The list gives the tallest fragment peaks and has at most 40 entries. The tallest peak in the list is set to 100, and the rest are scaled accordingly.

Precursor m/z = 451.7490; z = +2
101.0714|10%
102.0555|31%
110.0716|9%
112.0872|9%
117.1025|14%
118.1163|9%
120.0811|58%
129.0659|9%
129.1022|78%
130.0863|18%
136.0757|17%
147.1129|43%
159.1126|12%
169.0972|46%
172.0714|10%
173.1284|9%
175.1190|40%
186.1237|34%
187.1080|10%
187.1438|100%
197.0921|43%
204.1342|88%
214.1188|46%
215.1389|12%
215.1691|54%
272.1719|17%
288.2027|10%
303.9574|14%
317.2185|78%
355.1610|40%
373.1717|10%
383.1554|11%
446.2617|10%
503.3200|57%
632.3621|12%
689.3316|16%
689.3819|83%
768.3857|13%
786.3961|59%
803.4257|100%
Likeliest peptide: VNGESVIGK
Confidence in the match: very strong, 99%
Formula: C38H67N11O14; Calculated monoisotopic mass: 901.4869 Da; Intensity explained: 61%; Cleavages seen: 7 of 8; Measured neutral mass: 901.483 Da; Order not shown by the fragments: S5-V6
Identified fragments:
Imm-E: 102.0555
y1-H2O: 129.1022
y1-NH3: 130.0863
y1: 147.1129
int(NG): 172.0714
a2: 186.1237
y2-NH3: 187.1080
b2-NH3: 197.0921
y2: 204.1342
b2: 214.1188
y3: 317.2185
int(GESV): 373.1717
b4-NH3: 383.1554
y5: 503.3200
y6: 632.3621
y7: 689.3819
y8-NH3: 786.3961
y8: 803.4257

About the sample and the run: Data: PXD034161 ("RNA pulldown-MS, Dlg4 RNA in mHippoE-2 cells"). Material from Mus musculus was analysed. The study seeks RNA-binding proteins that prefer m6A-modified RNA, using a biotinylated RNA bait from a known m6A site in the Dlg4 (PSD-95) mRNA 3'-UTR. Lysates of a mouse hippocampal cell line were pulled down with m6A-RNA, unmodified A-RNA or no RNA, and the eluates were compared by proteomics. Sample details: strain: mHippoE-2; material: hippocampal cell line lysate; extract: RNA pulldown, streptavidin-agarose, biotin elution. Protein cleavage by trypsin. Data acquired on Q Exactive HF.